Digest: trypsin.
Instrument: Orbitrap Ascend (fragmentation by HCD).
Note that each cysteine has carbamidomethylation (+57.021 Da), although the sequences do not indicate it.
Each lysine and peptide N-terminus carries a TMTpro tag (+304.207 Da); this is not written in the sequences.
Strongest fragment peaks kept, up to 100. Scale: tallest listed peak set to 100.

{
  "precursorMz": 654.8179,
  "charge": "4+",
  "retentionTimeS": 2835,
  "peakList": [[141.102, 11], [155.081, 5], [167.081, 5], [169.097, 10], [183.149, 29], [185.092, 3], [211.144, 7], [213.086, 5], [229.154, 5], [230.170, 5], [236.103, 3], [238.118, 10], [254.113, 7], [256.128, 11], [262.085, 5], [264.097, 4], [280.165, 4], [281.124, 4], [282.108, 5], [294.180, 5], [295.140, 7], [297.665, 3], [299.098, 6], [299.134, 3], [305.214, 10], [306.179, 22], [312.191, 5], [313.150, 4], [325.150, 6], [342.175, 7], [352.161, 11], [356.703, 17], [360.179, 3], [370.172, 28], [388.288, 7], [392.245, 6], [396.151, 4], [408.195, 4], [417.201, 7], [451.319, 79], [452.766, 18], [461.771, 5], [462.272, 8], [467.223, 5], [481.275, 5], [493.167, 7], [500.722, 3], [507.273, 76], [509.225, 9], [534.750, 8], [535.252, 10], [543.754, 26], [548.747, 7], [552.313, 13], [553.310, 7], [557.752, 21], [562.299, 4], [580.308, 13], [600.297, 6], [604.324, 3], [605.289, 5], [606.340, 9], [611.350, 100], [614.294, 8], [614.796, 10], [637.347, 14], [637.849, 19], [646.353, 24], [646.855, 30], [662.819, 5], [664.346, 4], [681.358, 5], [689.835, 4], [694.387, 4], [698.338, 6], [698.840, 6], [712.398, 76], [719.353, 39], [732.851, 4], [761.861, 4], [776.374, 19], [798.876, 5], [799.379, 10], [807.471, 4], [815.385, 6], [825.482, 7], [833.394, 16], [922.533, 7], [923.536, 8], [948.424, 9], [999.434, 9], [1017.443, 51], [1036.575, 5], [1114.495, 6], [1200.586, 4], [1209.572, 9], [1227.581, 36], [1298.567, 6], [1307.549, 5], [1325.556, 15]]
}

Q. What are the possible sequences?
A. SDPDGGDS[Phospho]PLPASGGPLTCK (99%)

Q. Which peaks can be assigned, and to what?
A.
611.350  y2
451.319  y1
712.398  y3
507.273  b2
1017.443  b8-H3PO4
719.353  b4
1227.581  b10-H3PO4
646.855  y10++ 13C
183.149  int PL-CO
370.172  int PASGG
646.353  y10++
306.179  y2++
776.374  b5
637.849  y10-H2O++ 13C
452.766  y5-H2O++
356.703  y3++
833.394  b6
1325.556  b10
637.347  y10-H2O++
141.102  int PA-CO
256.128  int PAS
238.118  int PAS-H2O
305.214  whole tag
169.097  int PA
948.424  b7
825.482  y4
493.167  int DS[Phospho]PL
922.533  y5
211.144  int PL
392.245  b1
815.385  b6-H2O
1114.495  b9-H3PO4
461.771  y5++
1036.575  y7
312.191  int PLT
294.180  int PLT-H2O
1307.549  b10-H2O
481.275  y6-H2O++
262.085  int TC
155.081  int GP
213.086  int DP
467.223  int PASGGP
313.150  int PASG
807.471  y4-H2O
694.387  y3-H2O
604.324  b3
185.092  int DP-CO
297.665  y2-NH3++
299.134  int SGGP

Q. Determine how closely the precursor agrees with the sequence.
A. Referenced to the computed m/z of 654.8182, the error is -0.4 ppm.

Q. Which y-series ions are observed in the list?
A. y1, y2, y3, y4, y5, y7 and y10.